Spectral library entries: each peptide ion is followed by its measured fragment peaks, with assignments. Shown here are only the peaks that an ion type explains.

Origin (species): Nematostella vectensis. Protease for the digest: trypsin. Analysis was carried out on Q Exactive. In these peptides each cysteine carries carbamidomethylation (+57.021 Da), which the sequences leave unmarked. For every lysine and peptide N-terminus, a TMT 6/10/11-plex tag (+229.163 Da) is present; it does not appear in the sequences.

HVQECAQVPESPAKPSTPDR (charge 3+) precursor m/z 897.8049
101.071, 18 Imm-Q; 110.071, 7 Imm-H; 112.087, 5 Imm-R-NH3; 133.043, 8 Imm-C(cam); 175.119, 62 y1; 200.103, 6 int AQ; 227.102, 6 int PE; 230.170, 74 whole tag;
314.134, 6 int PES; 339.233, 10 a1; 360.132, 7 int CAQ; 367.228, 40 b1; 466.297, 27 b2; 594.354, 21 b3; 672.329, 33 y6; 723.396, 32 b4;
839.480, 10 int PESPAK; 855.432, 18 a5; 883.427, 42 b5; 926.469, 5 a6; 954.464, 43 b6; 1029.588, 5 y7; 1054.529, 13 a7; 1065.500, 5 b7-NH3;
1082.523, 60 b7; 1153.594, 5 a8; 1181.590, 25 b8; 1197.676, 31 y9; 1284.709, 33 y10; 1510.803, 100 y12; 1609.870, 8 y13; 1645.781, 7 b13-NH3;
2020.061, 6 b14
ID confidence: almost certain, 99%

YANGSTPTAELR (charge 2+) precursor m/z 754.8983
112.087, 5 Imm-R-NH3; 158.092, 14 y1-NH3; 171.112, 5 int TP-CO; 175.118, 67 y1; 181.096, 9 int TP-H2O; 199.107, 8 int TP; 201.086, 4 int AE; 230.169, 100 whole tag;
252.133, 7 int PTA-H2O; 270.144, 4 int PTA; 271.175, 16 y2-NH3; 288.202, 90 y2; 365.237, 32 a1; 371.190, 4 int TPTA; 393.232, 47 b1; 399.186, 15 int PTAE;
417.244, 3 y3; 436.274, 9 a2; 464.269, 24 b2; 488.281, 4 y4; 512.270, 4 int PTAEL; 550.317, 5 a3; 578.311, 19 b3; 635.332, 10 b4;
669.354, 10 y6-NH3; 686.380, 21 y6; 694.369, 7 a5; 704.353, 6 b5-H2O; 722.364, 25 b5; 787.430, 5 y7; 795.416, 11 a6; 805.400, 13 b6-H2O;
823.411, 58 b6; 874.459, 6 y8; 931.481, 17 y9; 1021.512, 10 b8; 1028.498, 5 y10-NH3; 1045.523, 24 y10; 1074.533, 3 b9-H2O; 1092.548, 10 b9;
1116.560, 47 y11; 1193.599, 5 a10; 1221.589, 29 b10
ID confidence: almost certain, 99%

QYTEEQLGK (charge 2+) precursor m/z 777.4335
101.071, 3 Imm-Q; 136.075, 4 Imm-Y; 230.170, 100 whole tag; 330.233, 19 a1; 358.228, 46 b1; 376.275, 28 y1; 416.270, 5 y2-NH3; 433.296, 32 y2;
493.296, 7 a2; 521.291, 23 b2; 546.380, 22 y3; 594.345, 3 a3; 622.338, 11 b3; 674.438, 15 y4; 723.388, 4 a4; 751.380, 17 b4;
803.480, 16 y5; 880.422, 19 b5; 932.523, 10 y6; 980.486, 6 a6; 1008.481, 27 b6; 1033.570, 18 y7; 1121.565, 15 b7; 1178.587, 8 b8;
1196.633, 23 y8
ID confidence: almost certain, 99%

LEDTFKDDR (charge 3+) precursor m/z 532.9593
102.055, 2 Imm-E; 112.087, 9 Imm-R-NH3; 120.081, 17 Imm-F; 157.108, 2 y1-H2O; 158.092, 10 y1-NH3; 175.118, 89 y1; 230.169, 39 whole tag; 273.118, 9 y2-NH3;
290.145, 100 y2; 315.258, 5 a1; 343.253, 9 b1; 388.145, 2 y3-NH3; 405.171, 2 y3; 472.295, 9 b2; 587.322, 35 b3; 688.369, 7 b4;
721.408, 9 int DTFK; 835.441, 4 b5; 1010.543, 30 y6; 1125.569, 6 y7; 1164.702, 4 a6; 1192.694, 9 b6; 1254.610, 5 y8; 1307.720, 65 b7;
1422.743, 23 b8
ID confidence: almost certain, 99%

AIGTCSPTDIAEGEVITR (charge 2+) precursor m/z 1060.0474
112.087, 6 Imm-R-NH3; 133.043, 7 Imm-C(cam); 158.092, 7 y1-NH3; 175.118, 45 y1; 230.169, 89 whole tag; 259.139, 11 y2-NH3; 273.212, 32 a1; 276.166, 10 y2;
301.206, 100 b1; 314.133, 9 int PTD; 386.295, 18 a2; 389.250, 9 y3; 414.290, 45 b2; 471.312, 24 b3; 488.318, 20 y4; 544.363, 8 a4;
572.358, 19 b4; 674.380, 33 y6; 704.394, 9 a5; 732.390, 15 b5; 791.426, 7 a6; 819.420, 28 b6; 874.460, 12 y8; 987.544, 49 y9;
1132.548, 34 b9; 1245.637, 8 b10; 1300.674, 18 y12; 1316.671, 8 b11; 1387.706, 11 y13; 1547.737, 8 y14; 1631.777, 5 b14; 1705.800, 13 y16;
1818.877, 6 y17
ID confidence: almost certain, 99%

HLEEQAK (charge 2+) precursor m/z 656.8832
101.071, 2 Imm-Q; 110.071, 4 Imm-H; 230.169, 100 whole tag; 339.233, 20 a1; 367.228, 56 b1; 376.274, 25 y1; 447.311, 16 y2; 452.317, 4 a2;
480.312, 20 b2; 558.343, 4 y3-NH3; 575.369, 17 y3; 581.360, 3 a3; 609.353, 21 b3; 686.400, 4 y4-H2O; 704.411, 23 y4; 710.402, 3 a4;
738.396, 17 b4; 815.443, 5 y5-H2O; 833.453, 31 y5; 838.458, 4 a5; 866.453, 16 b5; 909.494, 2 a6; 937.491, 11 b6; 946.537, 46 y6
ID confidence: almost certain, 99%